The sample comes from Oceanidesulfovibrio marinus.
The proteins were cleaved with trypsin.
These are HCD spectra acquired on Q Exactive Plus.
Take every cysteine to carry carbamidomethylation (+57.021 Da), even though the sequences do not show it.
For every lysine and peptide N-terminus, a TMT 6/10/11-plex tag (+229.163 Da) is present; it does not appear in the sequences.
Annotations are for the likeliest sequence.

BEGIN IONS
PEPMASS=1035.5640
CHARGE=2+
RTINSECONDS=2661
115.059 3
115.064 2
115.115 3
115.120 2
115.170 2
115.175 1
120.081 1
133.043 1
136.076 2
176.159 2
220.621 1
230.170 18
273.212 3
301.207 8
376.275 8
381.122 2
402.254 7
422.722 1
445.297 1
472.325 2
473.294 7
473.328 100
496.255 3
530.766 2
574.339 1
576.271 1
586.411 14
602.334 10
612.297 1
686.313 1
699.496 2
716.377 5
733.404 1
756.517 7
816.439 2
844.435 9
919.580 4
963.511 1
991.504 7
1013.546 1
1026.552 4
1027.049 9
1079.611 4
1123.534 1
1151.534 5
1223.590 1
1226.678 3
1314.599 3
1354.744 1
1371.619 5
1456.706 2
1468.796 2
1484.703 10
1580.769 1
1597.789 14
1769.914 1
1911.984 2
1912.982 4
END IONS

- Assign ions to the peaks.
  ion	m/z
y1 +K	376.28
y2 +P	473.33
y3 +L	586.41
y4 +L	699.50
y5 +G	756.52
y6 +Y	919.58
y7 +C	1079.61
y8 +F	1226.68
y9 +Q	1354.74
y13	1769.91
b1 +A	301.21
b2 +T	402.25
b3 +A	473.29
b4 +E	602.33
b5 +N	716.38
b6 +Q	844.44
b7 +F	991.50
b8 +C	1151.53
b9 +Y	1314.60
b10 +G	1371.62
b11 +L	1484.70
b12 +L	1597.79
b12-NH3	1580.77
a1	273.21
a3	445.30
a4	574.34
a6	816.44
a7	963.51
a8	1123.53
a11	1456.71
precursor-H2O²⁺	1026.55
precursor-NH3²⁺	1027.05
int CYG	381.12
Imm-F	120.08
Imm-C(cam)	133.04
Imm-Y	136.08
intact tag	230.17

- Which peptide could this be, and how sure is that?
  ATAENQFCYGLLPK
Match confidence: 0.99
Runners-up: none